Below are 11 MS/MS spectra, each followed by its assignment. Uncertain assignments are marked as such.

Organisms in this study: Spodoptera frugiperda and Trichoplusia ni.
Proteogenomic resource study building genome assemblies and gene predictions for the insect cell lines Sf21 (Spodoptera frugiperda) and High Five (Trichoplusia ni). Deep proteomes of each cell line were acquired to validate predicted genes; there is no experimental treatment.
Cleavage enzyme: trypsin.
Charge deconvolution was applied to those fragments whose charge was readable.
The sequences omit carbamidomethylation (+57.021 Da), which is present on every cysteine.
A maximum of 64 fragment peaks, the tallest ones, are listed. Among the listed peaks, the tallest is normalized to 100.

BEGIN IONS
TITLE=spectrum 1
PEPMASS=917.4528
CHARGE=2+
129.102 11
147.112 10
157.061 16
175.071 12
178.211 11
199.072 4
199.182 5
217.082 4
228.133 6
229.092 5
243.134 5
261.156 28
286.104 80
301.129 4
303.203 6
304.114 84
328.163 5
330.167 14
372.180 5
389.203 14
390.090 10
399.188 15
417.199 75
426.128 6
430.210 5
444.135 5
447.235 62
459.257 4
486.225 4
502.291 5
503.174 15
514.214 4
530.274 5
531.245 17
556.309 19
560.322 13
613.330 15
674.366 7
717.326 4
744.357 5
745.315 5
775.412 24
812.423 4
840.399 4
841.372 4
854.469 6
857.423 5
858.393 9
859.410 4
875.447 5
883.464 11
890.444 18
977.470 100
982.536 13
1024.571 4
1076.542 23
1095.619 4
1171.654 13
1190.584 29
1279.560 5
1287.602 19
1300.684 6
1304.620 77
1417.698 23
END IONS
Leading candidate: SSELINNVSDTNIWNK
P(correct): 99%
Mods: none
Intensity explained: 78%
Fragment annotation:
129.102	y(1)-H2O
147.112	y(1)
157.061	b(2)-H2O
175.071	b(2)
199.072	internal SE-H2O
217.082	internal SE
228.133	internal IN
229.092	internal NN
243.134	internal EL
261.156	y(2)
286.104	b(3)-H2O
301.129	internal WN
304.114	b(3)
328.163	internal NNV
330.167	internal SEL
389.203	a(4)
399.188	b(4)-H2O
417.199	b(4)
430.210	y(3)-NH3
447.235	y(3)
502.291	a(5)
530.274	b(5)
560.322	y(4)
674.366	y(5)
775.412	y(6)
840.399	b(8)-NH3
857.423	b(8)
890.444	y(7)
977.470	y(8)
1076.542	y(9)
1190.584	y(10)
1287.602	y(11)-NH3
1304.620	y(11)
1417.698	y(12)

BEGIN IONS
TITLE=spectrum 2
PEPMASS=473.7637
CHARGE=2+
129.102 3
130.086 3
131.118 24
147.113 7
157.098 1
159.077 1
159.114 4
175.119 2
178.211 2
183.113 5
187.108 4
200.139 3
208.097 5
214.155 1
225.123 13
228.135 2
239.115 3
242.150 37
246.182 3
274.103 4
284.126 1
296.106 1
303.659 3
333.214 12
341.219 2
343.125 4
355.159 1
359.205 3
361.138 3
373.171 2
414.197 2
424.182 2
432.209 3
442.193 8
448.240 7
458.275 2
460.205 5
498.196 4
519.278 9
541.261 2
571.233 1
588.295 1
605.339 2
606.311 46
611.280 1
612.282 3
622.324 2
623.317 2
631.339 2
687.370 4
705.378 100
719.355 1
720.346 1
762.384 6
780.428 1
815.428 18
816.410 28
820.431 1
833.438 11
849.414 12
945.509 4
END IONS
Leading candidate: LQVSADSVK
P(correct): 99%
Mods: none
Intensity explained: 73%
Fragment annotation:
129.102	y(1)-H2O
130.086	y(1)-NH3
147.113	y(1)
159.077	internal SA
159.114	internal VS-CO
187.108	internal VS
200.139	internal QV-CO
214.155	a(2)
225.123	b(2)-NH3
228.135	internal QV
242.150	b(2)
246.182	y(2)
274.103	internal SAD
303.659	y(6) 2+
333.214	y(3)
341.219	b(3)
361.138	internal SADS
373.171	internal VSAD
448.240	y(4)
519.278	y(5)
588.295	y(6)-H2O
606.311	y(6)
687.370	y(7)-H2O
705.378	y(7)
815.428	y(8)-H2O
816.410	y(8)-NH3
833.438	y(8)

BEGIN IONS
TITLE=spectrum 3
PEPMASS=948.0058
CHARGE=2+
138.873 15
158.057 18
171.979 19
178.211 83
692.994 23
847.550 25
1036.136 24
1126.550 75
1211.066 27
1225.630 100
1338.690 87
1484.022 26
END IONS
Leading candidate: LLACVLVDEVESLAHAR
P(correct): 60%
Fragment annotation:
1126.550	y(10)
1225.630	y(11)
1338.690	y(12)

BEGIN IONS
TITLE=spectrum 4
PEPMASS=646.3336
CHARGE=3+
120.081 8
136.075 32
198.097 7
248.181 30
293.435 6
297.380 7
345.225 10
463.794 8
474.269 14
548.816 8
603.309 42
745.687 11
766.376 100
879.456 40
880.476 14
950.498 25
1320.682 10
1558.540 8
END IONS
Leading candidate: SSVTLEGAELALYEEVAR
P(correct): 90%
Mods: none
Intensity explained: 72%
Fragment annotation:
136.075	imm. Y
345.225	y(3)
474.269	y(4)
603.309	y(5)
766.376	y(6)
879.456	y(7)
950.498	y(8)
1320.682	y(12)

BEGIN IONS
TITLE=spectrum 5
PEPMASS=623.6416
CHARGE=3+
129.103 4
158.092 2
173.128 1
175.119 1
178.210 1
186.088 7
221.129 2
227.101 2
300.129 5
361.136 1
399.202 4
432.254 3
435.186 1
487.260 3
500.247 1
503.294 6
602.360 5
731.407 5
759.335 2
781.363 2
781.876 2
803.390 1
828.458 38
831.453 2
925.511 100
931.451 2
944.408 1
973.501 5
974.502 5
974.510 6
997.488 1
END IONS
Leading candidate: NANVTSGDGQPPEVAGLSR
P(correct): 99%
Mods: none
Intensity explained: 83%
Fragment annotation:
158.092	a(2)
175.119	y(1)
186.088	b(2)
227.101	internal PE
300.129	b(3)
361.136	internal TSGD
399.202	b(4)
432.254	y(4)
500.247	b(5)
503.294	y(5)
602.360	y(6)
731.407	y(7)
759.335	b(8)
828.458	y(8)
925.511	y(9)
944.408	b(10)

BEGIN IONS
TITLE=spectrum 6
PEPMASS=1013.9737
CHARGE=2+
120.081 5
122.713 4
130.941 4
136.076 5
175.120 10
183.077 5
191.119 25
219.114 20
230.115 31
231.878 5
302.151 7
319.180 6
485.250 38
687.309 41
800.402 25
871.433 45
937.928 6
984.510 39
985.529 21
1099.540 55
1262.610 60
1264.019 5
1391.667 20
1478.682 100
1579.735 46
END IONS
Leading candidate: AFTQTSEYDLAISDYFR
P(correct): 99%
Mods: none
Intensity explained: 91%
Fragment annotation:
120.081	imm. F
136.076	imm. Y
175.120	y(1)
191.119	a(2)
219.114	b(2)
230.115	internal TQ
302.151	b(3)-H2O
485.250	y(3)
687.309	y(5)
800.402	y(6)
871.433	y(7)
984.510	y(8)
1099.540	y(9)
1262.610	y(10)
1391.667	y(11)
1478.682	y(12)
1579.735	y(13)

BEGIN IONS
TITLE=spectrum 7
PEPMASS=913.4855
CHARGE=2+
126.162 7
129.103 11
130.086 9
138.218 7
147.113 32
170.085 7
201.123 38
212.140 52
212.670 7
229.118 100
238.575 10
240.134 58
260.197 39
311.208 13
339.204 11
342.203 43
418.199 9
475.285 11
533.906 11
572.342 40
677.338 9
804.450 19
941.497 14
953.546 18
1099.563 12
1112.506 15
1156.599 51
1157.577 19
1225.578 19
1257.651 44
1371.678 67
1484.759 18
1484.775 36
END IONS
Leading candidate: EVILNTGGTHSTLQDIK
P(correct): 99%
Mods: none
Intensity explained: 61%
Fragment annotation:
129.103	y(1)-H2O
130.086	y(1)-NH3
147.113	y(1)
201.123	a(2)
229.118	b(2)
260.197	y(2)
342.203	b(3)
677.338	y(13)-H2O 2+
804.450	y(7)
941.497	y(8)
1099.563	y(10)
1156.599	y(11)
1257.651	y(12)
1371.678	y(13)
1484.775	y(14)

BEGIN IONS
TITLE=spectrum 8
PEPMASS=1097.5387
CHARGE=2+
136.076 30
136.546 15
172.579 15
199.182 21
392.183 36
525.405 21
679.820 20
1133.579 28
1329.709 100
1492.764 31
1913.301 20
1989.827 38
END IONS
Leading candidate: YIDYFYPVASGTSAVAIDNK
P(correct): 60%
Fragment annotation:
136.076	imm. Y
392.183	b(3)
1133.579	y(12)
1329.709	y(14)
1492.764	y(15)

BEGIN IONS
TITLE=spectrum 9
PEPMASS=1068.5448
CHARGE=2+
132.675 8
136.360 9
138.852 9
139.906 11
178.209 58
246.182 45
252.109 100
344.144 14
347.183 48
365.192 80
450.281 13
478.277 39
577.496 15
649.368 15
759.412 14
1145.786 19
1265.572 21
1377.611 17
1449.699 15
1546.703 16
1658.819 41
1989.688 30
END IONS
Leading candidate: HNLILDDEEANIAVLDDVK
P(correct): 90%
Mods: none
Intensity explained: 62%
Fragment annotation:
246.182	y(2)
252.109	b(2)
344.144	internal LDD
347.183	b(3)-H2O
365.192	b(3)
450.281	a(4)
478.277	b(4)
759.412	y(7)
1658.819	y(15)

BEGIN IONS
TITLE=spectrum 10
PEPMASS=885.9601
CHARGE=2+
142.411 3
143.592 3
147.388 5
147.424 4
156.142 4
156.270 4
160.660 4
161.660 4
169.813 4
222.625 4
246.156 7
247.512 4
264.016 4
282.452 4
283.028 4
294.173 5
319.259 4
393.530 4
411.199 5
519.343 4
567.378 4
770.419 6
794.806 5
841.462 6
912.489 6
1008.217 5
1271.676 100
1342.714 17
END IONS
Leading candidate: AANTAAPYVAAPLAAGDAR
P(correct): 90%
Mods: none
Intensity explained: 63%
Fragment annotation:
246.156	y(2)
411.199	b(5)-H2O
770.419	y(8)
841.462	y(9)
912.489	y(10)
1271.676	y(13)
1342.714	y(14)

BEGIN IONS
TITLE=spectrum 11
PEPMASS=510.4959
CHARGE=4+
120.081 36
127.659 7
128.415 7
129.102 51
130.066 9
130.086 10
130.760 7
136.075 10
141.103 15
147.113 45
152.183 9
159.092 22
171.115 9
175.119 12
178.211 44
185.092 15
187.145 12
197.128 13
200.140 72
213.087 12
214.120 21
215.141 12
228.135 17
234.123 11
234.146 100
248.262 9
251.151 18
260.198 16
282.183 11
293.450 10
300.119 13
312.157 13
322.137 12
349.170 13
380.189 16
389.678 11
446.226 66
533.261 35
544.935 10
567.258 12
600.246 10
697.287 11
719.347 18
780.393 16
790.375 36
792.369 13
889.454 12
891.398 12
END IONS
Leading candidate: VNIEFDHASHVAWSPDSK
P(correct): 99%
Mods: none
Intensity explained: 65%
Fragment annotation:
120.081	imm. F
129.102	y(1)-H2O
130.086	y(1)-NH3
147.113	y(1)
159.092	imm. W
171.115	internal VA
185.092	internal SP
200.140	internal NI-CO
213.087	internal PD
214.120	b(2)
228.135	internal NI
234.146	y(2)
300.119	internal SPD
349.170	y(3)
446.226	y(4)
533.261	y(5)
567.258	b(10)-NH3 2+
719.347	y(6)
790.375	y(7)
792.369	y(14) 2+
889.454	y(8)